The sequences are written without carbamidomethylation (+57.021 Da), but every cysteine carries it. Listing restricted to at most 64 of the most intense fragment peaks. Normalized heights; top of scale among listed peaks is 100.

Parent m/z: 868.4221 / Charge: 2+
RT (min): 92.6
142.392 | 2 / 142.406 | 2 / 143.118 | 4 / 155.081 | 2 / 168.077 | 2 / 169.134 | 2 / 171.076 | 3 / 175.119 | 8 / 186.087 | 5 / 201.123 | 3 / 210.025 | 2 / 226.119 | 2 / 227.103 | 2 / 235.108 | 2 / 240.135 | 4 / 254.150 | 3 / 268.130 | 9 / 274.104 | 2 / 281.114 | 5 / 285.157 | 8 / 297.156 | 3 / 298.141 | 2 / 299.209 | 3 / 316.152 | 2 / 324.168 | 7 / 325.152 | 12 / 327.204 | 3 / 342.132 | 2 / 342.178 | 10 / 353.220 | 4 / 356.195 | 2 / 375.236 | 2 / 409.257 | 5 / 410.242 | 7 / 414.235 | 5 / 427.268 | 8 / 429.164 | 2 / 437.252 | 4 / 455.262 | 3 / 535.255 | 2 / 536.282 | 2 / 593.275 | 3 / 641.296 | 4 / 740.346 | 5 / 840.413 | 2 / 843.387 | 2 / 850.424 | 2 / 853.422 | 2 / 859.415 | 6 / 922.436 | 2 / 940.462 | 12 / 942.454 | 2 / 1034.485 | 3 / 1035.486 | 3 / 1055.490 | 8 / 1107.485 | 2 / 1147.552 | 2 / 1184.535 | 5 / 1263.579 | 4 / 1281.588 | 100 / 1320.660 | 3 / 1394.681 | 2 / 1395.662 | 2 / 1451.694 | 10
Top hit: QGVGIPEDSIFTMADR
Reliability: confident, 99%
PTMs: none
Formula: C74H118N20O26S
Calculated mass: 1734.8247 Da
Matched intensity: 72%
Cleavages seen: 11 of 15
Protein: Protein AMBP (AMBP, P02760)
Protein's organism: Homo sapiens
Specificity: one end was not made by the enzyme
Order not shown by the fragments: Q1-G2, T12-D15
Marked peaks: 168.077 b2-H2O | 175.119 y1 | 186.087 b2 | 201.123 int(SI) | 227.103 int(PE) | 268.130 b3-NH3 | 285.157 b3 | 298.141 int(DSI-H2O) | 316.152 int(DSI) | 324.168 b4-H2O | 325.152 b4-NH3 | 327.204 int(GVGI) | 342.132 int(PED) | 342.178 b4 | 427.268 a5 | 429.164 int(PEDS) | 437.252 b5-H2O | 455.262 b5 | 593.275 y5 | 641.296 y11(2+) | 740.346 y6 | 853.422 y7 | 859.415 precursor-H2O(2+) | 940.462 y8 | 1055.490 y9 | 1184.535 y10 | 1263.579 y11-H2O | 1281.588 y11 | 1394.681 y12 | 1451.694 y13

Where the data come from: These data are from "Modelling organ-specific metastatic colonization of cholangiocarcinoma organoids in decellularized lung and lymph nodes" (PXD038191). The sample was sourced from Homo sapiens. The proteins had been digested by trypsin. Instrument and fragmentation method: Orbitrap Fusion Lumos, HCD.